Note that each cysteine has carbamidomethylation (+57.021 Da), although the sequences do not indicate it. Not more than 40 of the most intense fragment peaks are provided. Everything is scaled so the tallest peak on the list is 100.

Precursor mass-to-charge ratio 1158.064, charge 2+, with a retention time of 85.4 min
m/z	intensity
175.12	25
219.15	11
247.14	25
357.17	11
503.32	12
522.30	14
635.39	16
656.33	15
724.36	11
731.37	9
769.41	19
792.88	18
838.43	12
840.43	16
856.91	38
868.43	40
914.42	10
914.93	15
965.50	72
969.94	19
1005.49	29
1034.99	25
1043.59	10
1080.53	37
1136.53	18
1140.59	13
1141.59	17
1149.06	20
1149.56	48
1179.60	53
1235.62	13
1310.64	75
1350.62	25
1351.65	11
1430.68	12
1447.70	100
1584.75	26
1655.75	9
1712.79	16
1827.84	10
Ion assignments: y1 (175.12), y4 (522.30), y5 (635.39), y8 (965.50), y9 (1080.53), y10 (1179.60), y11 (1310.64), y12 (1447.70), y12++ (724.36), y13 (1584.75), y13++ (792.88), y15++ (856.91), y16 (1827.84), y16++ (914.42), y18++ (1034.99), b2 (247.14), b7 (731.37), b8 (868.43), b9 (1005.49), b10 (1136.53), b12 (1350.62), y12-NH3 (1430.68), y17-NH3++ (969.94), a2 (219.15), a8 (840.43), precursor-H2O++ (1149.06), precursor-NH3++ (1149.56), int. LQD (357.17), y16++ 13C (914.93)
Top hit: FVLQDGAHHMVDSNEISFIR 0.99
Mods: none
Calculated monoisotopic mass: 2314.1165 Da
Intensity explained: 85%
Bond coverage: 12 of 19
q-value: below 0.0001
Protein match: Elongation factor G, mitochondrial (GFM1, Q96RP9)
Neutral mass: 2314.113 Da
Order taken from the database: F1-V2, L3-Q4, G6-A7, S13-E15, S17-I19

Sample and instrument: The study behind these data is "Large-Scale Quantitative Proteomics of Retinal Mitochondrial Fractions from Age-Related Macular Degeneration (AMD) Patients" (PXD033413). The biological source of the sample is Homo sapiens. Digested with trypsin. Mass spectrometer used: Orbitrap Fusion Lumos.